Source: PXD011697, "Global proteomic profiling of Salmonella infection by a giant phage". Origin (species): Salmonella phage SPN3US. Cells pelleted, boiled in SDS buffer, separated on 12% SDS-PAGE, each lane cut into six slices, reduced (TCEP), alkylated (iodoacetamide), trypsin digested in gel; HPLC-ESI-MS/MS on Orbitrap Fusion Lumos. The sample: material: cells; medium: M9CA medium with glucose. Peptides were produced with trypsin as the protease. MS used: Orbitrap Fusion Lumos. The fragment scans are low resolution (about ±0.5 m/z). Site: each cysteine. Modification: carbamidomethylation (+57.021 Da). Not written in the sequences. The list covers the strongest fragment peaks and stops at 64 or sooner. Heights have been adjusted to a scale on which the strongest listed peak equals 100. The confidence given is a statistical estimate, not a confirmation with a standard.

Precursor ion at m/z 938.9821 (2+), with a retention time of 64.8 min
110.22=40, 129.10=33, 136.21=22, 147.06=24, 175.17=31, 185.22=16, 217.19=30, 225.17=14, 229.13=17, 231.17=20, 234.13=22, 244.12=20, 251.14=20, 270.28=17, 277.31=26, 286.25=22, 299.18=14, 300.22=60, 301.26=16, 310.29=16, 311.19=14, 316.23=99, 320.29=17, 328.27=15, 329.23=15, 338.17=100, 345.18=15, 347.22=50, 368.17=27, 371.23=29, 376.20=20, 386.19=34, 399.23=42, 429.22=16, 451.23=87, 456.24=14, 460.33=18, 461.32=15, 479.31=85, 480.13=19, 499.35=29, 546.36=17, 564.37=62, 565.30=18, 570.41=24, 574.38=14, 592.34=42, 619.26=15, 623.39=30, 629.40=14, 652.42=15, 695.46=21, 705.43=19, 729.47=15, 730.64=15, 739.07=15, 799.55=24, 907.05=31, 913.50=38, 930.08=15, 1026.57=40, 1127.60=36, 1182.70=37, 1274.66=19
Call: AEHILMPGDIPVVQSDR
Posterior probability: 0.90
Mods: none; Chemical formula: C81H133N23O26S; Theoretical neutral mass: 1875.9513 Da; Explained intensity: 27%; Bonds covered: 6 of 16; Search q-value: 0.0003; Observed mass: 1875.950 Da
Assignments: 338.17 is b3, 451.23 is b4, 564.37 is b5, 110.22 is H immonium, 913.50 is y8, 1182.70 is y11, 175.17 is y1, 695.46 is b6, 565.30 is b5 iso1, 546.36 is b5-H2O, 310.29 is a3, 930.08 is p-H2O 2+